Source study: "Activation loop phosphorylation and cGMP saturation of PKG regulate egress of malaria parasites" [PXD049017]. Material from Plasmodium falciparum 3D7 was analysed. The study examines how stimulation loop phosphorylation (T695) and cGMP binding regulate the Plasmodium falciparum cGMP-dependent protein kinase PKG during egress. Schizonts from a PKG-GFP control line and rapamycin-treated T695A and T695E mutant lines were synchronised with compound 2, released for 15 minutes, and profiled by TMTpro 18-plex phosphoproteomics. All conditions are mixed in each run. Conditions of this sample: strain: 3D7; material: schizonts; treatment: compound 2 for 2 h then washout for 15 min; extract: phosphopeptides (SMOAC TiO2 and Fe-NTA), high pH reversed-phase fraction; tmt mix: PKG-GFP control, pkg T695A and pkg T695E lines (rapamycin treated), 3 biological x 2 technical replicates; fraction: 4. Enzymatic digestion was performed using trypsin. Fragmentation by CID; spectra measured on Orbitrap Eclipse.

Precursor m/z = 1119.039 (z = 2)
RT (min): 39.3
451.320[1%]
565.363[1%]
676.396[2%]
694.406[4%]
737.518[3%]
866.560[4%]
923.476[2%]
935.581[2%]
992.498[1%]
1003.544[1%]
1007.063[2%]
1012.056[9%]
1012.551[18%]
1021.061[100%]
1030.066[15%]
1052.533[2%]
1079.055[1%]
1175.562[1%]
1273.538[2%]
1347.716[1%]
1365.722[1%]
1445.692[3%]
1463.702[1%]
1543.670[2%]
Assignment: [TMTpro]-K[TMTpro]ES[Phospho]NS[Phospho]NDENK[TMTpro]
Assignment confidence: 99%
Alternative assignments: -
Mods: a TMTpro tag on the N-terminus, a TMTpro tag on K1, phosphorylation on S3, phosphorylation on S5 and a TMTpro tag on K10
Theoretical neutral mass: 2236.0596 Da
Bond coverage: 6 of 9
Protein match: Uncharacterized protein (PF3D7_1336200, Q8IDW9)
Observed mass: 2236.063 Da
Ions assigned: 866.560 b2+ | 694.406 y3+ | 1445.692 b7-H3PO4+ | 737.518 b1+ | 676.396 y3-H2O+ | 1543.670 b7+ | 1273.538 y8-H3PO4+ | 923.476 y5+ | 935.581 b3-H3PO4+ | 451.320 y1+ | 565.363 y2+ | 992.498 y6-H3PO4+